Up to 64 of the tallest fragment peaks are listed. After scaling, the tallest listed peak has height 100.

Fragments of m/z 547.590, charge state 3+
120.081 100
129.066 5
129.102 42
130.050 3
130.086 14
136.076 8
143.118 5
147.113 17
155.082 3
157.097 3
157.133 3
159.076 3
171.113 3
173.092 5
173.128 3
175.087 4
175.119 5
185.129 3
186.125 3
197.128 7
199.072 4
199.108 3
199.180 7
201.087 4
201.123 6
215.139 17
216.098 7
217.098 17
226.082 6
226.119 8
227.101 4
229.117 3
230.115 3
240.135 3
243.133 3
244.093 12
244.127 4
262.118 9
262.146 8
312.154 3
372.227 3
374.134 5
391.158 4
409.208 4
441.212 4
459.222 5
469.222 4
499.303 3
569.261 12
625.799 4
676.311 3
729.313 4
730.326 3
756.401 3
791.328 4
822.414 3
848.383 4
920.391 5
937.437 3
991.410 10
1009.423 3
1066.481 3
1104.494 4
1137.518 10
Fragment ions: 120.081 -> imm F, 129.102 -> y1-18, 147.113 -> y1, 215.139 -> int. EI-28, 130.086 -> y1-17, 569.261 -> y9^2, 244.093 -> int. NE, 1137.518 -> y9, 262.118 -> b2, 216.098 -> int. NE-28, 226.082 -> int. NE-18, 374.134 -> b3-17, 173.092 -> int. AE-28, 409.208 -> y3, 244.127 -> y2-18, 625.799 -> y10^2, 201.087 -> int. AE, 1104.494 -> b9, 469.222 -> y7^2, 391.158 -> b3, 157.133 -> int. IA-28, 1066.481 -> y8, 243.133 -> int. EI, 937.437 -> y7, 822.414 -> y6, 185.129 -> int. IA
Proposed peptides:
  FNEIAEDREQFDK (high)
Mods: none; Intensity explained: 63%; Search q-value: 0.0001; Measured neutral mass: 1639.748 Da; Specificity: one end was not made by the enzyme; Residues whose order the peaks leave open: F1-N2, R8-E9, F11-D12

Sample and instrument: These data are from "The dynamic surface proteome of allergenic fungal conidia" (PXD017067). Experimental condition: organism: Alternaria alternata; material: resting conidia. The peptides result from digestion with trypsin. MS instrument: Q Exactive.